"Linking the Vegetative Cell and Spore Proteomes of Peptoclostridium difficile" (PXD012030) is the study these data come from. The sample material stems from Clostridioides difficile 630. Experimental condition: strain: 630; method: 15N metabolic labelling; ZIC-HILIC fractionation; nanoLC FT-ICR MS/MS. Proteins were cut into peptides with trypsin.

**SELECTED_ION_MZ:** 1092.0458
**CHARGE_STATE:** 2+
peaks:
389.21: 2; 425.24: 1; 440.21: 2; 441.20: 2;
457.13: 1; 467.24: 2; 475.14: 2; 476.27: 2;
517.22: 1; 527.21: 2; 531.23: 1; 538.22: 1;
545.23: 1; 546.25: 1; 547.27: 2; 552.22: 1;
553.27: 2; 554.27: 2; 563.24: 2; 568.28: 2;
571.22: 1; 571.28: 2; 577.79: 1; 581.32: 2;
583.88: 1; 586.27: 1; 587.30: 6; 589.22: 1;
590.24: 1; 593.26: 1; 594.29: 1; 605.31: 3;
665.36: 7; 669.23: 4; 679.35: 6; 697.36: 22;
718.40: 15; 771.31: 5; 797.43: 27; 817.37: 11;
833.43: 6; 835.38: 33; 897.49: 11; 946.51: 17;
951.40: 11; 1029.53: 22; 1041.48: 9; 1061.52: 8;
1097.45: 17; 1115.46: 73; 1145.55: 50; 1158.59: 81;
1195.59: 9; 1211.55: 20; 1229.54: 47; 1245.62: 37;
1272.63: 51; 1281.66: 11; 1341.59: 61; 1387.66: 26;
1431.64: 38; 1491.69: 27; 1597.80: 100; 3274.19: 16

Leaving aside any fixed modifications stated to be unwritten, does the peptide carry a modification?
No modification to report.

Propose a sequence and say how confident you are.
* ELDIDPIDNPDLDIEEISK, probability 90%

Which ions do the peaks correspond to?
476.27 is y4; 605.31 is y5; 718.40 is y6; 833.43 is y7; 946.51 is y8; 1158.59 is y10; 1272.63 is y11; 1387.66 is y12; 1597.80 is y14; 586.27 is b5; 587.30 is y5-H2O; 571.28 is y10-NH3^2+; 440.21 is internal-PIDN; 441.20 is internal-DIDP

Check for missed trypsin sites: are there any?
None.